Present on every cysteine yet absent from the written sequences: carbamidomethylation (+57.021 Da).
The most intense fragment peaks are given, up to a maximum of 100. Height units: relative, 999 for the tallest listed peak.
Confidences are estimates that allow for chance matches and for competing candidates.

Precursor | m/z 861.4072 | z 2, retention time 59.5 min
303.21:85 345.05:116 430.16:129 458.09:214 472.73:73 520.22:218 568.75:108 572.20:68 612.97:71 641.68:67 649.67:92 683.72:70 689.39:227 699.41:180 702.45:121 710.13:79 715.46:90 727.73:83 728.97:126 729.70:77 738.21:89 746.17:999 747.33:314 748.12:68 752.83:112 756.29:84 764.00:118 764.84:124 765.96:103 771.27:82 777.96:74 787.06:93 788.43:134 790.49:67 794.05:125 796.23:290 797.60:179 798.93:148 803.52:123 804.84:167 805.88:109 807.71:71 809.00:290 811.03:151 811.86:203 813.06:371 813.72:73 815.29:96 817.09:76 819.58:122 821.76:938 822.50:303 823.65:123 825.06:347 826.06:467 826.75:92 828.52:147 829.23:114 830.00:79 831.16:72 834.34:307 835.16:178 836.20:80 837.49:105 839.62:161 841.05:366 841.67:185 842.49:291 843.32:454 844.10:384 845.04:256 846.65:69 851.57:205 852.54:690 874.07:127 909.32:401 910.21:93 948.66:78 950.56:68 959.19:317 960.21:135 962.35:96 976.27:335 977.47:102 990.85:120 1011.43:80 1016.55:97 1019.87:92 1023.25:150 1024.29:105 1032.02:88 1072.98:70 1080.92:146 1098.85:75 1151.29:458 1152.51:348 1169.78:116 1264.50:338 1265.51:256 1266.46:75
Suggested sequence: LCAIIQNYPEGCQR, 0.99
Modified residues: only the fixed ones | Molecular formula: C72H116N22O23S2 | Calculated monoisotopic mass: 1720.8025 Da | Precursor mass error: -1.5 ppm | Explained intensity: 33% | Backbone bonds with an ion: 9 of 13 | Protein match: NADH dehydrogenase [ubiquinone] flavoprotein 2, mitochondrial (PIBRA_LOCUS7752, A0A9P0TMC1)
Fragment matches: y2 at 303.21, y4 at 520.22, y6 at 746.17, y7 at 909.32, y8 at 1023.25, y9 at 1151.29, y10 at 1264.50, y11(2+) at 689.39, y13(2+) at 804.84, b3 at 345.05, b4 at 458.09, b6 at 699.41, b7 at 813.06, b8 at 976.27, a4 at 430.16, parent-H2O(2+) at 852.54, y6 isotope at 747.33, y7 isotope at 910.21, b8 isotope at 977.47, y8 isotope at 1024.29, y10 isotope at 1265.51

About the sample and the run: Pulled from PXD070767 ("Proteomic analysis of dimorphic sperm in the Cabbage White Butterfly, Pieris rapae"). Source organism: Pieris rapae rapae. Sample details: health: wild-caught adult male. Proteins were cut into peptides with trypsin. Note that the data were acquired on Orbitrap Fusion Lumos with CID fragmentation. MS2 resolution: low (0.5 m/z tolerance).